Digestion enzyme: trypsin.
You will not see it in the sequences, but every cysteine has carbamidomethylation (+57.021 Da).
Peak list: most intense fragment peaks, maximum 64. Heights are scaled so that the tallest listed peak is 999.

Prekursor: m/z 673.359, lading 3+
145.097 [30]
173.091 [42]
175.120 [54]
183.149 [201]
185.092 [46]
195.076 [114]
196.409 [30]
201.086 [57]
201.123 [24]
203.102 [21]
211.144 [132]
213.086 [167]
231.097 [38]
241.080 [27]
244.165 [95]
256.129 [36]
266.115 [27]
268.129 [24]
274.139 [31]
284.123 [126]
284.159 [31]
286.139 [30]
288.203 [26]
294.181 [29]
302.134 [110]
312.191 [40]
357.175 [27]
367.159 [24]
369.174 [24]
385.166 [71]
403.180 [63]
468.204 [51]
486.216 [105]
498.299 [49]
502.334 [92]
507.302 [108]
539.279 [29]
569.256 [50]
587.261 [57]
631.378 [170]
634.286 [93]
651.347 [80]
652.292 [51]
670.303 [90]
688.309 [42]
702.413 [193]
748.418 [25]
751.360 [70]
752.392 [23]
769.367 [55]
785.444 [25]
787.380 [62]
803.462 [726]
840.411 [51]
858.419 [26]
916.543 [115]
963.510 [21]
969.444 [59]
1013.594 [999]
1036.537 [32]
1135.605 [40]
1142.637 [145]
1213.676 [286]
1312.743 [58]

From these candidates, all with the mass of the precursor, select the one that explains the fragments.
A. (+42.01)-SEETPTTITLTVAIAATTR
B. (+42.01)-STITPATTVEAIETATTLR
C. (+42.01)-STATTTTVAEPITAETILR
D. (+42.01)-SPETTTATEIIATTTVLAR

C.

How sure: 99%
Peak annotations:
- 145.097: int. TA-CO
- 173.091: int. TA
- 175.120: y1
- 183.149: int. PI-CO
- 201.086: int. AE
- 201.123: int. TV
- 203.102: a2
- 211.144: int. PI
- 213.086: b2-H2O
- 231.097: b2
- 274.139: a3
- 284.123: b3-H2O
- 288.203: y2
- 294.181: int. PIT-H2O
- 302.134: b3
- 312.191: int. PIT
- 403.180: b4
- 486.216: b5-H2O
- 498.299: y9-H2O 2+
- 502.334: y4
- 507.302: y9 2+
- 587.261: b6-H2O
- 631.378: y5
- 688.309: b7-H2O
- 702.413: y6
- 785.444: y7-H2O
- 787.380: b8-H2O
- 803.462: y7
- 858.419: b9-H2O
- 916.543: y8
- 1013.594: y9
- 1142.637: y10
- 1213.676: y11
- 1312.743: y12